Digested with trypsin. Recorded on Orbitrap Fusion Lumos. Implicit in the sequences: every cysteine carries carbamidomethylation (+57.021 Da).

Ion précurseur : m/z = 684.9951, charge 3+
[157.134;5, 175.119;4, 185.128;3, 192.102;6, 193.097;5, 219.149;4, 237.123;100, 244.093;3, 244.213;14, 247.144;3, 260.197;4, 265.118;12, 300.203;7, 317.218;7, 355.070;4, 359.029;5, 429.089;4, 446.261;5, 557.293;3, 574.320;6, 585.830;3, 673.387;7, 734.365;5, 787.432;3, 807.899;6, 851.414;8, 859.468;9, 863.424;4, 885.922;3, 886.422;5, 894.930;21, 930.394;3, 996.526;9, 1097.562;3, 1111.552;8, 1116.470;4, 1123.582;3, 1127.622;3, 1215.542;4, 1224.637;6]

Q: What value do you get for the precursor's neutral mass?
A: First m/z − 1.00728, then × 3: 2051.963 Da.

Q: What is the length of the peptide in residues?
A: 17 residues in total.

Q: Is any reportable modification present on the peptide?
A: Modifications to report: none.

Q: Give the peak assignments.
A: 237.12: a2, 244.09: NE internal, 260.20: y2, 265.12: b2, 317.22: y3, 446.26: y4, 557.29: y5-NH3, 574.32: y5, 673.39: y6, 734.37: y12(2+), 807.90: y13(2+), 851.41: y14(2+), 859.47: y7, 885.92: y15-H2O(2+), 886.42: y15-NH3(2+), 894.93: y15(2+), 996.53: y8, 1111.55: y9, 1224.64: y10

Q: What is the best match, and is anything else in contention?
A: TYSSFNELDHWVQEGLK
How sure: very high

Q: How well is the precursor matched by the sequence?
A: The computed m/z is 684.9936; the error is therefore +2.2 ppm.

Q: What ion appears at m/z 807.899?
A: The identity of the m/z 807.899 peak is y13(2+): the last 13 residues (FNELDHWVQEGLK), charge 2+.